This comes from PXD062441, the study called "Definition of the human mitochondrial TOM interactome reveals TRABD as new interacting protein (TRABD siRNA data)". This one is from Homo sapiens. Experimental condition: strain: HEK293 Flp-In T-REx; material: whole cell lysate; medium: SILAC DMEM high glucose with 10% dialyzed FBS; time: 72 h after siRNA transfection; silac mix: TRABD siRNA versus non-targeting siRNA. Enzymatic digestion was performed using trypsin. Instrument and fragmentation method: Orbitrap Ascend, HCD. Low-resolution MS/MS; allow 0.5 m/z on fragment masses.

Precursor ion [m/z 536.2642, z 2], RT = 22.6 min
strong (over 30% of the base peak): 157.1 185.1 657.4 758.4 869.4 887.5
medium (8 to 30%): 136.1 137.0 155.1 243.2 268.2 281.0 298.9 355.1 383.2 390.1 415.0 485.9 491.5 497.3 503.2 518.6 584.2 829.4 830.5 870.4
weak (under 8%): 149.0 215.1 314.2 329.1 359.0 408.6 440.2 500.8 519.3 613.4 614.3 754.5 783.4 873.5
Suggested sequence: ALETC[+57.0215]GGDLK[+8.0142]
ID confidence: confident
Other contenders: none in contention
Mods: carbamidomethylation on C5 and a heavy SILAC label on K10
Formula: C37[13C]6H74N10[15N]2O17S
Calculated monoisotopic mass: 1070.5158 Da
Precursor error: -1.8 ppm
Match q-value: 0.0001
Fragment assignments: y1 at 155.1, y2 at 268.2, y3 at 383.2, y4 at 440.2, y5 at 497.3, y6 at 657.4, y6²⁺ at 329.1, y7 at 758.4, y8 at 887.5, y9²⁺ at 500.8, b2 at 185.1, b3 at 314.2, b4 at 415.0, b6-H2O at 614.3, a2 at 157.1